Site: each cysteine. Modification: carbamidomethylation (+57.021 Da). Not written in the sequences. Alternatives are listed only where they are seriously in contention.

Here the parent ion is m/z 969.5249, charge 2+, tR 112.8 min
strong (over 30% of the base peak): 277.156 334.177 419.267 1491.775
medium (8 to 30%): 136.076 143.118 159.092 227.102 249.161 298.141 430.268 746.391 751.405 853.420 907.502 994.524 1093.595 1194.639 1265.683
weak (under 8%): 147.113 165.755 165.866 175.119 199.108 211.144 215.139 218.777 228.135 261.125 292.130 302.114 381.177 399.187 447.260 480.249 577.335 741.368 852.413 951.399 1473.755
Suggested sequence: LYGIPEATVSGVSSFPSVK (very high, 99%)
PTMs: none | Precursor mass error: +10.7 ppm | Species: Nematostella vectensis | Order not fixed by the main ion series: L1-Y2, P5-E6, G11-V12, P16-V18
Marked peaks: 147.113 [y1], 430.268 [y4], 577.335 [y5], 751.405 [y7], 907.502 [y9], 994.524 [y10], 1093.595 [y11], 1194.639 [y12], 1265.683 [y13], 1491.775 [y15], 746.391 [y15++], 277.156 [b2], 334.177 [b3], 447.260 [b4], 1473.755 [y15-H2O], 249.161 [a2], 419.267 [a4], 199.108 [int. PE-CO], 211.144 [int. IP], 227.102 [int. PE], 298.141 [int. PEA], 399.187 [int. PEAT], 136.076 [imm Y]

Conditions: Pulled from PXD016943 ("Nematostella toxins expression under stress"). The biological source of the sample is Nematostella vectensis. Three female polyps per tube frozen in liquid nitrogen, lysed in 8 M urea/400 mM ammonium bicarbonate, centrifuged, BCA assay; 10 µg protein analysed by LC-MS/MS on Q Exactive Plus, label-free quantification, technical triplicates. The sample: material: whole polyps (3 females pooled); strain: North Carolina population; treatment: control (20 °C, normal conditions). The enzyme used for digestion was trypsin. The spectra were recorded with HCD fragmentation.